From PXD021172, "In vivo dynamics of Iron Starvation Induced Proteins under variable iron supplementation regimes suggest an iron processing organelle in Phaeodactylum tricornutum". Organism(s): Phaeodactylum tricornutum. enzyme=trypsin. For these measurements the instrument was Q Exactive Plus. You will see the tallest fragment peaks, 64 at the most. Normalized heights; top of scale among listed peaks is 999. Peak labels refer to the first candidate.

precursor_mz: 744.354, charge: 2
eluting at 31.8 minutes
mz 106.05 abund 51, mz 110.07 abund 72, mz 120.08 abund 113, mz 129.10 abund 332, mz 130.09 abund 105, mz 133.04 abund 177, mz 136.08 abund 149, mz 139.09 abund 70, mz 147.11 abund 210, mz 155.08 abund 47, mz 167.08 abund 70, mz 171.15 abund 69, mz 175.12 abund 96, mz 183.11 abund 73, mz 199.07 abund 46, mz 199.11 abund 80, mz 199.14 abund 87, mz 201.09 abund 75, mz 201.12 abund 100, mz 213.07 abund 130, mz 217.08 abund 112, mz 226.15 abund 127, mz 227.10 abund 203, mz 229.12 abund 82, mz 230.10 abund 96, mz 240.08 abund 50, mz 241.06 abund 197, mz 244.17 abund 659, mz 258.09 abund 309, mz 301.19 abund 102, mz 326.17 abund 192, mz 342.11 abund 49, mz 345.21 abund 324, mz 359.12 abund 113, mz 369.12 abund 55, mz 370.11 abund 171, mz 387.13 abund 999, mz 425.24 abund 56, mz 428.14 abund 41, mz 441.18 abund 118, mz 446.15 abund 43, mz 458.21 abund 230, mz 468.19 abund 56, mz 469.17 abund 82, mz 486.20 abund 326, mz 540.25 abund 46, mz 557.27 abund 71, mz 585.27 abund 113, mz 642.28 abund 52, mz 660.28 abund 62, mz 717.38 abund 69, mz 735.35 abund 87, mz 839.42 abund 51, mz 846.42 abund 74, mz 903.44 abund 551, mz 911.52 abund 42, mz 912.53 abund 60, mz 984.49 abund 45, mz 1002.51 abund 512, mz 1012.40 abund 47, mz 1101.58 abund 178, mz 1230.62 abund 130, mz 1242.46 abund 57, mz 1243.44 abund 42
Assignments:
147.11 y1 +K
244.17 y2 +P
345.21 y3 +T
717.38 y6 +D[Carbamidomethyl]SI
846.42 y7 +E
903.44 y8 +G
1002.51 y9 +V
1101.58 y10 +V
1230.62 y11 +E
258.09 b2 +C[Carbamidomethyl]P
387.13 b3 +E
486.20 b4 +V
585.27 b5 +V
129.10 y1-H2O
130.09 y1-NH3
226.15 y2-H2O
240.08 b2-H2O
369.12 b3-H2O
468.19 b4-H2O
1012.40 b9-H2O
133.04 a1
230.10 a2
458.21 a4
557.27 a5
735.35 prec-H2O++
171.15 internal VV-CO
183.11 internal SI-H2O
199.11 internal TP
199.14 internal VV
201.12 internal SI
227.10 internal PE
229.12 internal EV
326.17 internal PEV
359.12 internal GED[Carbamidomethyl]
425.24 internal PEVV
446.15 internal GED[Carbamidomethyl]S
Candidate: C[Carbamidomethyl]PEVVGED[Carbamidomethyl]SITPK
Certainty: 0.70
Measured neutral mass: 1486.693 Da